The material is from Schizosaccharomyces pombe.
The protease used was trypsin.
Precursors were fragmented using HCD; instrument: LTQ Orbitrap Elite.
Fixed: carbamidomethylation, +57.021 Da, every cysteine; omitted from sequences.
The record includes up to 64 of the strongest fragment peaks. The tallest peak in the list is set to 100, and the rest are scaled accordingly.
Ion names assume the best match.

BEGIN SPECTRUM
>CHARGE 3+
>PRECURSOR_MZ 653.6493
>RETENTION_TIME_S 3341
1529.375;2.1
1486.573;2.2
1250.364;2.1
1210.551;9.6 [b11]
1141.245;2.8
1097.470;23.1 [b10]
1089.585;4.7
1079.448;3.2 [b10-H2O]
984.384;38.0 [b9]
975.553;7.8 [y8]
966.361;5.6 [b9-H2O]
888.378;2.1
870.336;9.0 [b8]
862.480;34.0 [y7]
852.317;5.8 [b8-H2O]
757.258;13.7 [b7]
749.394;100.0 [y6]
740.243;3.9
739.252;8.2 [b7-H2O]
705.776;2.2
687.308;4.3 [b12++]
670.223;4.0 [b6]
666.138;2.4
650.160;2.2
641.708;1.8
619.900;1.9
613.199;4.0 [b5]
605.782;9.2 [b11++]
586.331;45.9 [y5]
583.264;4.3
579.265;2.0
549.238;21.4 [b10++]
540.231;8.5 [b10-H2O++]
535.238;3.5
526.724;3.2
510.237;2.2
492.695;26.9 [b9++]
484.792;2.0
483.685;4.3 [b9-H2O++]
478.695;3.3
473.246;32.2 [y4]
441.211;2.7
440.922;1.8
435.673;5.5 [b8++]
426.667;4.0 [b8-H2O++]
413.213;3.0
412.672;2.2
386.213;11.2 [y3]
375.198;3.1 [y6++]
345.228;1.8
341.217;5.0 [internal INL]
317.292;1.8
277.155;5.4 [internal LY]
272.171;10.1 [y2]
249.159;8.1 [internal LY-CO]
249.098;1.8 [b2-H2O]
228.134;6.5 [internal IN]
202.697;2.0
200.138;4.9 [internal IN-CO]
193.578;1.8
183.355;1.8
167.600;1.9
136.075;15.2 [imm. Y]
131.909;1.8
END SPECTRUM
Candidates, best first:
* EHCDAGSINLLYLSNPR - 99%
Modified residues: only the fixed ones
Monoisotopic mass: 1957.9316 Da
Matched intensity: 87%
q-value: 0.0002
Organism: Schizosaccharomyces pombe
Residues the ladder does not order: E1-A5, P16-R17